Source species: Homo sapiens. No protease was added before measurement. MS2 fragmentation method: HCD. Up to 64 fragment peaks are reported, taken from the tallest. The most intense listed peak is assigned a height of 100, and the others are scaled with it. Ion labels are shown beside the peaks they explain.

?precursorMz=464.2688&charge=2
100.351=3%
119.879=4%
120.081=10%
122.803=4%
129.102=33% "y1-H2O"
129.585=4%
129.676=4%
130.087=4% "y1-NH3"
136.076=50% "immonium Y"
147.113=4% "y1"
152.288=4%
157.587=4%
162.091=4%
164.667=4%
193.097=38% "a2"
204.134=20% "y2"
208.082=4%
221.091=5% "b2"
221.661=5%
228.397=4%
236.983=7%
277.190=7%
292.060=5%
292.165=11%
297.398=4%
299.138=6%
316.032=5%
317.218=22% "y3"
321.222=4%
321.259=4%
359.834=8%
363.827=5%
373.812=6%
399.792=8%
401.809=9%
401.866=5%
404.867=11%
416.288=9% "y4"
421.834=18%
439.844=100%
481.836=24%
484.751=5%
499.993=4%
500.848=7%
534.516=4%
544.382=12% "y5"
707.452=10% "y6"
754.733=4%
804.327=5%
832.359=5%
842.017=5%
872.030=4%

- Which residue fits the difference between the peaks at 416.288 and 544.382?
  Observed 128.094, residue mass 128.095, matched to lysine (K).

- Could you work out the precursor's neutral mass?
  926.523 Da, which is the difference m/z − 1.00728 multiplied by 2.

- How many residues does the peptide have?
  Residues: 8.

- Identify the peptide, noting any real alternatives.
  GYYKVLGK 0.99

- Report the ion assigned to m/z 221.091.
  Ion b2 is the peak at m/z 221.091: the first 2 residues (GY), charge 1+.

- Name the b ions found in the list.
  b2.

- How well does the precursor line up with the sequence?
  A theoretical m/z of 464.2686 puts the error at +0.5 ppm.